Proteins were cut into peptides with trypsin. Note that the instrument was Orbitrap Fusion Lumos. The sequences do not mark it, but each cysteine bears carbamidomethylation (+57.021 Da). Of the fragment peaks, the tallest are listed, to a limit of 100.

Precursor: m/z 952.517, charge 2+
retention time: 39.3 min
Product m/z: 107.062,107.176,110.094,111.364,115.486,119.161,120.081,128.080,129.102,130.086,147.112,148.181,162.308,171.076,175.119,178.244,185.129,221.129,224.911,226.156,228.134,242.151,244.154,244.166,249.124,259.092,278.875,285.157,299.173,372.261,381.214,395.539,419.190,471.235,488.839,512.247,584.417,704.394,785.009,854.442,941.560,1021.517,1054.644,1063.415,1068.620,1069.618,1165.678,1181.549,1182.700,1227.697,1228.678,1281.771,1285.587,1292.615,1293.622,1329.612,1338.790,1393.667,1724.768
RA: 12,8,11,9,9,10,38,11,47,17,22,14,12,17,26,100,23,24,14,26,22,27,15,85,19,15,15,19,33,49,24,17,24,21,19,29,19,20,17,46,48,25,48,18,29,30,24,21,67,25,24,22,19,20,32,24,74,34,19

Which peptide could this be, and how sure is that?
FTTSEGVQLNGWIVKPK
Match probability: 99%

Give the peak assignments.
244.166,y2
1338.790,y12
1182.700,y10
372.261,y3
1054.644,y9
941.560,y8
129.102,y1-H2O
120.081,imm F
226.156,y2-H2O
221.129,a2
1165.678,y10-NH3
419.190,b4-H2O
1281.771,y11
147.112,y1
471.235,LNGW internal
584.417,y5
285.157,GVQ internal
249.124,b2
130.086,y1-NH3

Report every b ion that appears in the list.
b2.

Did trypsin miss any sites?
No, none.

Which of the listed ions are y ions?
y1, y2, y3, y5, y8, y9, y10, y11 and y12.